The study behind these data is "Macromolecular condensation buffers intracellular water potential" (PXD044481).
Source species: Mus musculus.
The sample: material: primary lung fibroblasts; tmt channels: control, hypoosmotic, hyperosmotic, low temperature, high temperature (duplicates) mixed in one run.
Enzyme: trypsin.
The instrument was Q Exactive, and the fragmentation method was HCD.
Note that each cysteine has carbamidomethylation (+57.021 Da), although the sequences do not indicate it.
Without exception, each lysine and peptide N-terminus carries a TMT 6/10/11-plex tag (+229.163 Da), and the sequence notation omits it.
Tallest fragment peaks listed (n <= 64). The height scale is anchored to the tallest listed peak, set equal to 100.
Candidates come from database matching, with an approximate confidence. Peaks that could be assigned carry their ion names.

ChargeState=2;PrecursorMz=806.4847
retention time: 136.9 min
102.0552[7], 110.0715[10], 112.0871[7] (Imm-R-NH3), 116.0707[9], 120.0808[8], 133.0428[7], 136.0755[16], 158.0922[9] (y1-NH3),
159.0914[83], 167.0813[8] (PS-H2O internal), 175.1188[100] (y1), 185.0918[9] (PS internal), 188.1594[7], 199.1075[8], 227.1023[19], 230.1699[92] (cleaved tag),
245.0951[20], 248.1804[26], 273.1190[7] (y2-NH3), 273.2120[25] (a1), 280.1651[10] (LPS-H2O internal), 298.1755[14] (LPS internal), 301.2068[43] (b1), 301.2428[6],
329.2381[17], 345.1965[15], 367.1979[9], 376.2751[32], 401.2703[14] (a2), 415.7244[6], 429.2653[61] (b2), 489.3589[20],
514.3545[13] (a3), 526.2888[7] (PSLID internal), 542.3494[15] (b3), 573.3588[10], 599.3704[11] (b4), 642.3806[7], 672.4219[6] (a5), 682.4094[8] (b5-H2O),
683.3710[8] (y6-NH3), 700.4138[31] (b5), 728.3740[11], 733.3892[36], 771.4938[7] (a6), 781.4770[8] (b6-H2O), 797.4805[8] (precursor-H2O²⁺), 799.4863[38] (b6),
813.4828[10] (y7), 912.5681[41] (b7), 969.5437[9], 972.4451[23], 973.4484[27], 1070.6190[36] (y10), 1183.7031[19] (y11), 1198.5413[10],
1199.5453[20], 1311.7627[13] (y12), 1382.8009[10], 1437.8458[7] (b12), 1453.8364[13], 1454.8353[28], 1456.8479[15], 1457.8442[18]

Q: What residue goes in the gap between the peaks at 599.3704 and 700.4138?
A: For a gap of 101.0434, the match is threonine (T), with residue mass 101.0477.

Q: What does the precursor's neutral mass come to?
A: Subtract 1.00728 from the m/z and multiply the result by 2: 1610.955 Da.

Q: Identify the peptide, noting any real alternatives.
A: AQIGTVLPSLIDR
Conf.: 99%
Other contenders: n/a